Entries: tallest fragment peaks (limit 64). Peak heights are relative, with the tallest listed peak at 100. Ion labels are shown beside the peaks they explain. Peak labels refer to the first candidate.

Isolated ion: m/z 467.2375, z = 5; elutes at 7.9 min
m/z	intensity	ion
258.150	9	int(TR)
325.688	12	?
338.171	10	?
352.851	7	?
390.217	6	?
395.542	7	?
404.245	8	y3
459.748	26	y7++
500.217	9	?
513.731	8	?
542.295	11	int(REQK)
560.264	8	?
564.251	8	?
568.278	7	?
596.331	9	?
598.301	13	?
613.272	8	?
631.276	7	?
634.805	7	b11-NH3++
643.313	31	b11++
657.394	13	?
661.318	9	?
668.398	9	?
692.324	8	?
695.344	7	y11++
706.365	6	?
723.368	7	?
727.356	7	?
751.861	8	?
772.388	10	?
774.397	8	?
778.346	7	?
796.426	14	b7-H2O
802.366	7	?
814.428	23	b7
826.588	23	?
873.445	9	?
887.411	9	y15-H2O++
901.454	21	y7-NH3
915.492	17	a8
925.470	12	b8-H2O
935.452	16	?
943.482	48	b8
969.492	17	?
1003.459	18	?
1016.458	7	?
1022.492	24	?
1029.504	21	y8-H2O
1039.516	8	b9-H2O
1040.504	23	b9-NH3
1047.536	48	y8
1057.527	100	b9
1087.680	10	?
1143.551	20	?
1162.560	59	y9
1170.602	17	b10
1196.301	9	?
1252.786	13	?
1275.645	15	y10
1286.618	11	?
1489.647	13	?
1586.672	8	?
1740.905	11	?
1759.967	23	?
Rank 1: RKQKGSEENLDETREQKEK
How sure: 90%
Modified residues: none | Calculated mass: 2331.1779 Da | Precursor error: -11.4 ppm | Cleavages seen: 7 of 18 | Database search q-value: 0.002 | Protein match: Alpha-adducin (Add1, Q63028) | Position in protein: 581-599 | Protein's organism: Rattus norvegicus | Precursor neutral mass: 2331.151 Da | Order not shown by the fragments: R1-E7, T13-Q16, K17-K19

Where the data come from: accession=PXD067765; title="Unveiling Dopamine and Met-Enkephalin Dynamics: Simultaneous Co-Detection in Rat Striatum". This sample is of Rattus norvegicus origin. Enzyme field: none; sample not digested. MS instrument: timsTOF Pro 2.